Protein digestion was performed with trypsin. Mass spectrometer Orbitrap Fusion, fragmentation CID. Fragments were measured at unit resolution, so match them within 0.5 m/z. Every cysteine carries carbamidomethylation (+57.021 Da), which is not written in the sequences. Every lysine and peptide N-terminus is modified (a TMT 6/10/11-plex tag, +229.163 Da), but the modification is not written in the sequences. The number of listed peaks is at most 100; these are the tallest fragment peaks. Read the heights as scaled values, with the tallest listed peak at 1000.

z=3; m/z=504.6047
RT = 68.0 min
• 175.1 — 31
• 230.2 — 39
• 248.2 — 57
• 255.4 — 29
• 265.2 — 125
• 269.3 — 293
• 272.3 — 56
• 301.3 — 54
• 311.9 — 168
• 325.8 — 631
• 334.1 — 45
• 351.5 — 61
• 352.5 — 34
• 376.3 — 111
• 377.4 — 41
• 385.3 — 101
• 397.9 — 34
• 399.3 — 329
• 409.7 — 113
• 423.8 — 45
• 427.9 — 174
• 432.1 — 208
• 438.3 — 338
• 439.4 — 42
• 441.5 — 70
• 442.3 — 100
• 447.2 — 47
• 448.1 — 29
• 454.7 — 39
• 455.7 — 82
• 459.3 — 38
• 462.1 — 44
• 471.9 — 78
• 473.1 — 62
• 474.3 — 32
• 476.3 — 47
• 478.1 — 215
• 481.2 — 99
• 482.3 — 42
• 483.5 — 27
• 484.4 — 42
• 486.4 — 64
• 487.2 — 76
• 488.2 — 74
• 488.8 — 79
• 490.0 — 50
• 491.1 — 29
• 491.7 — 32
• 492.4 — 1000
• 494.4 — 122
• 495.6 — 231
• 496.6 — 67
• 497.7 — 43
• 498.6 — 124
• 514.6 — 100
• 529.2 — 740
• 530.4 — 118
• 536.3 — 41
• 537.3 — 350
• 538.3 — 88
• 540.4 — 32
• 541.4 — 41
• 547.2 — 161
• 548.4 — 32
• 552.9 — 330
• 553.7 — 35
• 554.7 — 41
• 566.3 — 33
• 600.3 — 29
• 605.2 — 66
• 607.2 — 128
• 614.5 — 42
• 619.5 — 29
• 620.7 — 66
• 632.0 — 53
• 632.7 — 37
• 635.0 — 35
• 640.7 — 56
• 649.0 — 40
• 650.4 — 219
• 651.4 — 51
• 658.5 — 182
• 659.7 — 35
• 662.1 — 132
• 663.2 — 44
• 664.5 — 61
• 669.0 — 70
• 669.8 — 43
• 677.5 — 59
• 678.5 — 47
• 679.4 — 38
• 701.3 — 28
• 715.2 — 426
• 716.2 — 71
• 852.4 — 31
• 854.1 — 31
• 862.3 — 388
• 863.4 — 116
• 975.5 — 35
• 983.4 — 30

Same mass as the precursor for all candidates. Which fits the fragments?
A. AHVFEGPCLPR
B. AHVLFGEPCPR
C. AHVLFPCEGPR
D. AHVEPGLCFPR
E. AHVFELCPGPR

B
The b and y ion matches total 13 for A, 24 for B, 18 for C, 14 for D and 11 for E.

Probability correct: 99%
Assigned peaks: b7²⁺ 492.4; y4 529.2; b4²⁺ 325.8; y6 715.2; y7 862.3; b3 537.3; b2 438.3; b5²⁺ 399.3; b3²⁺ 269.3; b4 650.4; y3 432.1; b6²⁺ 427.9; y4²⁺ 265.2; p-H2O³⁺ 498.6; y4 M+1 530.4; y7 M+1 863.4; b3 M+1 538.3; y6 M+1 716.2; b9²⁺ 620.7; b4 M+1 651.4; b2 M+1 439.4; y8 975.5; y1 175.1